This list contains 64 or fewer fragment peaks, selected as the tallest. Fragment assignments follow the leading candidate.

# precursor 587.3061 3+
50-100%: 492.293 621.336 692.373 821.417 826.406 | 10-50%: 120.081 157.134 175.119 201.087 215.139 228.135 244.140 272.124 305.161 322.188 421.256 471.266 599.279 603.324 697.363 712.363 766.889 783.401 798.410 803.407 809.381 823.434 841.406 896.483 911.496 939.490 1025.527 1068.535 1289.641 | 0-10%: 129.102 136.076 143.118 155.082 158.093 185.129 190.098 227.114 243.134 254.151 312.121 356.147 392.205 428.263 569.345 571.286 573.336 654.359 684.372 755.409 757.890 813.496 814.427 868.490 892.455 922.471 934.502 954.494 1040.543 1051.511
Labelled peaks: [(175.12, "y1 +R"), (322.19, "y2 +F"), (421.26, "y3 +V"), (492.29, "y4 +A"), (621.34, "y5 +E"), (692.37, "y6 +A"), (821.42, "y7 +E"), (934.50, "y8 +L"), (1289.64, "y11 +PEE"), (766.89, "y13++ +SR"), (823.43, "y14++ +L"), (228.14, "b2 +(carb)-AL"), (471.27, "b4 +SR"), (697.36, "b6 +PE"), (826.41, "b7 +E"), (939.49, "b8 +L"), (1068.54, "b9 +E"), (158.09, "y1-NH3"), (305.16, "y2-NH3"), (603.32, "y5-H2O"), (803.41, "y7-H2O"), (757.89, "y13-H2O++"), (814.43, "y14-H2O++"), (809.38, "b7-NH3"), (922.47, "b8-NH3"), (1051.51, "b9-NH3"), (798.41, "a7"), (911.50, "a8"), (1040.54, "a9"), (201.09, "int EA"), (215.14, "int EL-CO"), (243.13, "int EL"), (244.14, "int SR"), (272.12, "int AEA"), (356.15, "int PEE"), (120.08, "immonium F")]
Plausible peptides:
1. (carb)-ALSRPEELEAEAVFR 99%
PTMs: carbamylation on the N-terminus; Chemical formula: C76H122N22O26; Precursor mass error: +3.6 ppm; Source protein: Dihydropyrimidinase-related protein 1 (CRMP1, Q14194); Protein positions: 224-238; Species: Homo sapiens; Precursor neutral mass: 1758.896 Da; Order not shown by the fragments: S3-R4, P5-E6

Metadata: The sample was obtained from Homo sapiens. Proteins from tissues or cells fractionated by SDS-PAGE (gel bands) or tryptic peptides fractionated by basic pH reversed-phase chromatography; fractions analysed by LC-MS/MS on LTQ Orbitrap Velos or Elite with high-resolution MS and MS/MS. The sample: clinical group: histologically normal; time: fetal; material: brain; extract: basic reversed-phase peptide fractionation; method: basic reversed-phase fractionation, LTQ Orbitrap Elite; fraction: 14. Fragmentation was done with HCD.